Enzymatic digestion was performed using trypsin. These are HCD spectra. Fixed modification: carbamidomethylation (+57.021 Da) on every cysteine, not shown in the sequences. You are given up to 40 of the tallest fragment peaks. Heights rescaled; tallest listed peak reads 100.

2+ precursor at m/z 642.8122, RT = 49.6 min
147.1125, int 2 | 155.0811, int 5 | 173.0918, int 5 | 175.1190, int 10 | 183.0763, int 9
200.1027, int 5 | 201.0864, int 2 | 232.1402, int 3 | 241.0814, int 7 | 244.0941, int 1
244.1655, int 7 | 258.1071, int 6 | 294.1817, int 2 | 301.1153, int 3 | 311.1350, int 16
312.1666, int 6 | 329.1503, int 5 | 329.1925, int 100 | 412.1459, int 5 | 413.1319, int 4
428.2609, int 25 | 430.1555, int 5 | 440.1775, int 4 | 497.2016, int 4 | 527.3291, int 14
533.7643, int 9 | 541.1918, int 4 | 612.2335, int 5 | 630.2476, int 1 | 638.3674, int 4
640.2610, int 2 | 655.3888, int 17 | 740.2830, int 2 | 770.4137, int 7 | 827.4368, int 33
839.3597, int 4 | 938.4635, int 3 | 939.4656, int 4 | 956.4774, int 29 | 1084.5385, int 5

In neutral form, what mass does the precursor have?
That works out to 1283.610 Da: (m/z − 1.00728) × 2.

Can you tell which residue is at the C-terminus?
Arginine, i.e. R.

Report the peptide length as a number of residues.
12 residues.

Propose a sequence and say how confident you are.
{"EAQEGDQVVPGR": "99%"}

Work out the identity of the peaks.
175.1190 -> y1, 232.1402 -> y2, 329.1925 -> y3, 428.2609 -> y4, 527.3291 -> y5, 655.3888 -> y6, 770.4137 -> y7, 827.4368 -> y8, 956.4774 -> y9, 1084.5385 -> y10, 201.0864 -> b2, 312.1666 -> y3-NH3, 638.3674 -> y6-NH3, 938.4635 -> y9-H2O, 533.7643 -> y10-H2O 2+, 183.0763 -> b2-H2O, 311.1350 -> b3-H2O, 440.1775 -> b4-H2O, 497.2016 -> b5-H2O, 740.2830 -> b7-H2O, 839.3597 -> b8-H2O, 173.0918 -> a2, 155.0811 -> internal PG, 200.1027 -> internal AQ, 244.0941 -> internal DQ, 258.1071 -> internal QE, 301.1153 -> internal GDQ, 430.1555 -> internal QEGD, 939.4656 -> y9-H2O 13C

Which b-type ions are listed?
b2.

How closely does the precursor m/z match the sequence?
Error -0.6 ppm vs. calculated m/z 642.8126.

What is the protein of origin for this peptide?
Protein-glutamate methylesterase/protein-glutamine glutaminase (cheB, P62635, Bdellovibrio bacteriovorus), residues 220 to 231.